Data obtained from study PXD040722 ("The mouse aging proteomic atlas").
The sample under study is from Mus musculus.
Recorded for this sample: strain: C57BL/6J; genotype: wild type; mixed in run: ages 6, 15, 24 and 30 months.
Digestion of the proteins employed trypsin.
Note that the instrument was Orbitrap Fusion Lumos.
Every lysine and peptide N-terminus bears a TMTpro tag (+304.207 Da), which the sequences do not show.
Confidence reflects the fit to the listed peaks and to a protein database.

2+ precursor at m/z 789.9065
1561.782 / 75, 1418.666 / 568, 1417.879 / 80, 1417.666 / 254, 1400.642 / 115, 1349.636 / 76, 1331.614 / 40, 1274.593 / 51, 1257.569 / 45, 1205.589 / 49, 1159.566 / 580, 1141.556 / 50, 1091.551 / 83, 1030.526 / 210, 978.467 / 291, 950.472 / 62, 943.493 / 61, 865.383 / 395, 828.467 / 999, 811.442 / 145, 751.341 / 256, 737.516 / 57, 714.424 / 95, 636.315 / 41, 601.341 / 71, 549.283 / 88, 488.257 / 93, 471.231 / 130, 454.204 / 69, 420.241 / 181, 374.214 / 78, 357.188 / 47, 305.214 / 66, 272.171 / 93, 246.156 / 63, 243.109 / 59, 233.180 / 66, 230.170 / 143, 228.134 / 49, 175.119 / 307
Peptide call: DESDNLLNQAR
Match confidence: 99%
Also possible: none in contention
PTMs: only the fixed ones | Precursor error: +0.9 ppm | Intensity explained: 72% | Precursor neutral mass: 1577.798 Da | Stretches of unproven order: none
Peak annotations: 175.119 -> y1 | 228.134 -> internal NL | 243.109 -> internal NQ | 246.156 -> y2 | 305.214 -> tag ion | 357.188 -> y3-NH3 | 374.214 -> y3 | 420.241 -> b1 | 471.231 -> y4-NH3 | 488.257 -> y4 | 549.283 -> b2 | 601.341 -> y5 | 636.315 -> b3 | 714.424 -> y6 | 751.341 -> b4 | 811.442 -> y7-NH3 | 828.467 -> y7 | 865.383 -> b5 | 943.493 -> y8 | 950.472 -> a6 | 978.467 -> b6 | 1030.526 -> y9 | 1091.551 -> b7 | 1141.556 -> y10-H2O | 1159.566 -> y10 | 1205.589 -> b8